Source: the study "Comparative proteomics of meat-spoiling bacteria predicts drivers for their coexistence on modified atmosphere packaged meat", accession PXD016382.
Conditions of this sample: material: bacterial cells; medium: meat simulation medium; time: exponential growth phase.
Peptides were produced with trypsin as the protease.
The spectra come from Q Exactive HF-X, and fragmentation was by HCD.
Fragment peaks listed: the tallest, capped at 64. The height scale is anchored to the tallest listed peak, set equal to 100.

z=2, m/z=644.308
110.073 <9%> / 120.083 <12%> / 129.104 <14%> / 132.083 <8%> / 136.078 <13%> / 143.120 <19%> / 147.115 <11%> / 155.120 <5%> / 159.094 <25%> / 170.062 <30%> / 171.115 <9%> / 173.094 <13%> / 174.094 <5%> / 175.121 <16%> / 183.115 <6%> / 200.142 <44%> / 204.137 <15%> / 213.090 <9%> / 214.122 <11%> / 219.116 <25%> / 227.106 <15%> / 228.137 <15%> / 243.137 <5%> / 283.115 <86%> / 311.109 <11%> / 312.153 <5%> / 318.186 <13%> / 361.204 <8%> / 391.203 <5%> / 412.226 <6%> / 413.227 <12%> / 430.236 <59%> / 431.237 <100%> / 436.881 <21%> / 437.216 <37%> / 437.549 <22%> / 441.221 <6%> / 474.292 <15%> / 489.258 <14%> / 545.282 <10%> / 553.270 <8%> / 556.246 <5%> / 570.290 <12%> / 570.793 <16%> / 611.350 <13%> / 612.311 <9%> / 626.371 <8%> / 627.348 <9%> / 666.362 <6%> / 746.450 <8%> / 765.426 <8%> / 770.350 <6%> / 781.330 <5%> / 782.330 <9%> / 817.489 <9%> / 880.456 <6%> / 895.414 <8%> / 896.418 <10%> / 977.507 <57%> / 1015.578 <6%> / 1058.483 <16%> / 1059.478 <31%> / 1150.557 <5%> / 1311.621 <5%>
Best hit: M(ox)YPDVLNYEK (99%)
Mods: oxidation on M1; Elemental formula: C58H86N12O19S; Intensity explained: 25%; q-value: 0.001
Explained peaks:
| m/z | ion |
|---|---|
| 147.115 | y1 |
| 553.270 | y4 |
| 666.362 | y5 |
| 765.426 | y6 |
| 880.456 | y7 |
| 977.507 | y8 |
| 489.258 | y8++ |
| 570.793 | y9++ |
| 311.109 | b2 |
| 129.104 | y1-H2O |
| 283.115 | a2 |
| 612.311 | prec-CH4SO++ |
| 391.203 | int LNY |
| 136.078 | Y immonium |